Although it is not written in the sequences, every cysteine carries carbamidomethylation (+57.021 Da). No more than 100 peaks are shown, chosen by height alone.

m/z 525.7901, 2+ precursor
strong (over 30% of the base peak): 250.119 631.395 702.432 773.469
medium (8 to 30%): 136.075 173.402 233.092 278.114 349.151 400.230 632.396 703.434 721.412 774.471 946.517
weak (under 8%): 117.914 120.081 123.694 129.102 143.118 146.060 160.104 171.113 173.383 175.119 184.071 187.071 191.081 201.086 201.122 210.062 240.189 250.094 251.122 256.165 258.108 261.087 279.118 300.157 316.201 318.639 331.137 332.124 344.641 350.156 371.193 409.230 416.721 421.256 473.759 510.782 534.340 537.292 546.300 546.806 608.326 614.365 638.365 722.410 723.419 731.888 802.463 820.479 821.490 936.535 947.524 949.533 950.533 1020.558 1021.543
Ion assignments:
* 120.081 = imm(F)
* 136.075 = imm(Y)
* 175.119 = y1
* 250.119 = a2
* 251.122 = a2 M+1
* 261.087 = b2-NH3
* 278.114 = b2
* 279.118 = b2 M+1
* 316.201 = y5++
* 331.137 = b3-H2O
* 332.124 = b3-NH3
* 349.151 = b3
* 350.156 = b3 M+1
* 421.256 = y3
* 534.340 = y4
* 614.365 = y5-NH3
* 631.395 = y5
* 632.396 = y5 M+1
* 702.432 = y6
* 703.434 = y6 M+1
* 773.469 = y7
* 774.471 = y7 M+1
* 936.535 = y8
Best hit: NYAAPIFVR
Assignment confidence: 99%
Matched intensity: 70%
Backbone bonds with an ion: 7 of 8
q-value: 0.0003
From protein: DNA-directed RNA polymerase subunit beta (rpoB, A0A0D8FWV3)
Location: 88-96
Taxon: Ferrimicrobium acidiphilum
Measured neutral mass: 1049.566 Da
Termini: one end was not made by the enzyme
Order taken from the database: F7-V8

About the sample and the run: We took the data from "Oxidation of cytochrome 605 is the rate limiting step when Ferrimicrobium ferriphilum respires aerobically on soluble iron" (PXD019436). The sample analysed here came from Ferrimicrobium acidiphilum DSM 19497. Recorded for this sample: run type: fraction series; strain: DSM 19497; material: cells; fraction: basic reverse phase fraction 10. Cleaved with trypsin. The measurements used Orbitrap Fusion as the mass spectrometer and HCD for fragmentation.